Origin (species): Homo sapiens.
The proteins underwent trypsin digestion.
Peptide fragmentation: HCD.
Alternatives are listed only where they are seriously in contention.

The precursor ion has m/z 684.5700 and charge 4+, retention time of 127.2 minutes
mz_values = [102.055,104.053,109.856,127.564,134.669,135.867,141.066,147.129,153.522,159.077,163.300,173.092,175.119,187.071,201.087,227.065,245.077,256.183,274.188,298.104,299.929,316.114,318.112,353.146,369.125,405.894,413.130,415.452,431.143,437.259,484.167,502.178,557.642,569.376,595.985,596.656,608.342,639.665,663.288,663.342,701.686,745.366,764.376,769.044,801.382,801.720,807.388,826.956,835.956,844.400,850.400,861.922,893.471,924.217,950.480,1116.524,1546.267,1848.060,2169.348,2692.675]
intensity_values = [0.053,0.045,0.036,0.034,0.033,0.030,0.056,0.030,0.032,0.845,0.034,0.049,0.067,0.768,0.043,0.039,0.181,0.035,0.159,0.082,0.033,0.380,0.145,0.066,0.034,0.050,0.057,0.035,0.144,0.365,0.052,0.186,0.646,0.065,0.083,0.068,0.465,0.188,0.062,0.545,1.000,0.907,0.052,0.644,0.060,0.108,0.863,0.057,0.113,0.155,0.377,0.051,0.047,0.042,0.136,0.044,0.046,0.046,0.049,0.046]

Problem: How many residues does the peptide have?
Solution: The peptide has 25 residues.

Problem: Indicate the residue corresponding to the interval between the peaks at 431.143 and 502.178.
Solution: They sit 71.035 apart, and that matches alanine (A) (residue mass 71.037).

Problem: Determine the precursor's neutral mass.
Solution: 2734.251 Da, i.e. (m/z − 1.00728) × 4.

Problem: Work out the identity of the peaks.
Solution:
- 175.12: y1
- 437.26: y7^2+
- 608.34: y10^2+
- 405.89: y10^3+
- 835.96: y15^2+
- 557.64: y15^3+
- 893.47: y16^2+
- 595.99: y16^3+
- 639.67: y17^3+
- 663.34: y18^3+
- 701.69: y19^3+
- 745.37: y20^3+
- 769.04: y21^3+
- 807.39: y22^3+
- 850.40: y23^3+
- 187.07: b2
- 316.11: b3
- 431.14: b4
- 502.18: b5
- 826.96: y15-H2O^2+
- 950.48: y17-NH3^2+
- 298.10: b3-H2O
- 413.13: b4-H2O
- 484.17: b5-H2O
- 159.08: a2
- 173.09: AE-CO internal
- 201.09: AE internal
- 227.07: ED-H2O internal
- 245.08: ED internal
- 318.11: DAM internal
- 102.06: imm(E)
- 104.05: imm(M)

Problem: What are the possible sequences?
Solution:
1. DAEDAMDAMDGAVLDGRELRVQMAR, 99%

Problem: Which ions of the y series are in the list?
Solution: y1, y7, y10, y15, y16, y17, y18, y19, y20, y21, y22 and y23.